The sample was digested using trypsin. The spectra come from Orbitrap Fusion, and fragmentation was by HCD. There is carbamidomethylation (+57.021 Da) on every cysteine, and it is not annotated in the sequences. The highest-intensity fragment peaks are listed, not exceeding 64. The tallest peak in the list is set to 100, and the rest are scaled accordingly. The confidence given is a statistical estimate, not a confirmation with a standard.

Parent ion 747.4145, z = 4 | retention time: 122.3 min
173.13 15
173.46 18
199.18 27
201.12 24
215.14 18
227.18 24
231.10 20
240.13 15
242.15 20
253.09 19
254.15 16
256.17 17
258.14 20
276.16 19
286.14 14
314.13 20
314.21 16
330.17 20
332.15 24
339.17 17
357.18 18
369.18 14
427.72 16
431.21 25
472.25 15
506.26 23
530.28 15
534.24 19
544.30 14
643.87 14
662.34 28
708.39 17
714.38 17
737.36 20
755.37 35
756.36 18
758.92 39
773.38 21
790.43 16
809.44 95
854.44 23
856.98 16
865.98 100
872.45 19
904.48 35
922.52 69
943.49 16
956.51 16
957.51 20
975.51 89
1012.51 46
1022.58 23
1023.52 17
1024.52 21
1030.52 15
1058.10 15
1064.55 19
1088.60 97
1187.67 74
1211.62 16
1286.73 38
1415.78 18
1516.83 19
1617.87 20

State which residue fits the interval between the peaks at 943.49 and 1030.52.
That is a gap of 87.03, so it matches serine (S) (residue mass 87.03).

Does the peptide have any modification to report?
No modifications to list.

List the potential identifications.
AAIQNSTSVASLLLTTEVVIANKKEEEK
Confidence in the match: 0.99
Lower-ranked matches: -

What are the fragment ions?
173.13 internal SL-CO
199.18 internal LL-CO
201.12 internal SL
215.14 internal LT
227.18 internal LL
231.10 internal TE
242.15 internal IQ
256.17 b3+
258.14 y2-H2O+
276.16 y2+
314.13 internal TTE-H2O
314.21 internal SLL
330.17 internal TEV
332.15 internal TTE
431.21 internal TTEV
534.24 y4+
643.87 y11++
662.34 y5+
708.39 y12++
755.37 b8-H2O+
758.92 y13++
773.38 b8+
790.43 y6+
809.44 y14++
854.44 b9-H2O+
856.98 y15-H2O++
865.98 y15++
872.45 b9+
904.48 y7+
922.52 y16++
943.49 b10+
957.51 y8-H2O+
975.51 y8+
1012.51 b11-H2O+
1022.58 y18++
1030.52 b11+
1058.10 y19++
1088.60 y9+
1187.67 y10+
1286.73 y11+
1415.78 y12+
1516.83 y13+
1617.87 y14+

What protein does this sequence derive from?
Chaperonin GroEL (groEL, Q8R5X7), residues 499 to 526.